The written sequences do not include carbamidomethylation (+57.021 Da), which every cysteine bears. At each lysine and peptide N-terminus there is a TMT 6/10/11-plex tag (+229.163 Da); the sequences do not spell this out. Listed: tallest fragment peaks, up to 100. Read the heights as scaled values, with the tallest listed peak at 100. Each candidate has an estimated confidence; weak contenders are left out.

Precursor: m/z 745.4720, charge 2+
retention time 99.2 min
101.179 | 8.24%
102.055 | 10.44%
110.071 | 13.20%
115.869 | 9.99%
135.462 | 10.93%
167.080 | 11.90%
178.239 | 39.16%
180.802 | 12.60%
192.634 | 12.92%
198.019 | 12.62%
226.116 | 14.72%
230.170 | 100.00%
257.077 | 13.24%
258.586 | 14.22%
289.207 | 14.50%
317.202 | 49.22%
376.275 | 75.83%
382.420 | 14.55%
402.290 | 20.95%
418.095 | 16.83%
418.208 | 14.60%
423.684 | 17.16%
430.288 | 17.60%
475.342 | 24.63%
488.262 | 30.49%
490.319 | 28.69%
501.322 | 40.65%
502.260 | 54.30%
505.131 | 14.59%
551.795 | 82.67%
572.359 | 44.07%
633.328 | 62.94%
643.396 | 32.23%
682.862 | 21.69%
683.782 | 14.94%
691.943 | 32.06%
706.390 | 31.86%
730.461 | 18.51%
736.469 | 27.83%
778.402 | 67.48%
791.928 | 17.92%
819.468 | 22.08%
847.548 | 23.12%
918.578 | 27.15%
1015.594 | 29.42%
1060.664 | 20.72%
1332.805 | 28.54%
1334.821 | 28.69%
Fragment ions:
y1	376.275
y2	475.342
y6	847.548
y7	918.578
y9	1060.664
b1	317.202
b2	430.288
b3	501.322
b4	572.359
b5	643.396
b9	1015.594
a1	289.207
a2	402.290
prec-H2O++	736.469
whole tag	230.170
Peptide: SIAAATSALVK, 99%
Modified residues: only the fixed ones | Error: +0.9 ppm | Bond coverage: 7 of 10 | Order not shown by the fragments: T6-L9

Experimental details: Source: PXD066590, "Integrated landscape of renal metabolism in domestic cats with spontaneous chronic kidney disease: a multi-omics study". Material from Felis catus was analysed. Enzymatic digestion was performed using trypsin. Data were collected on Orbitrap Fusion Lumos.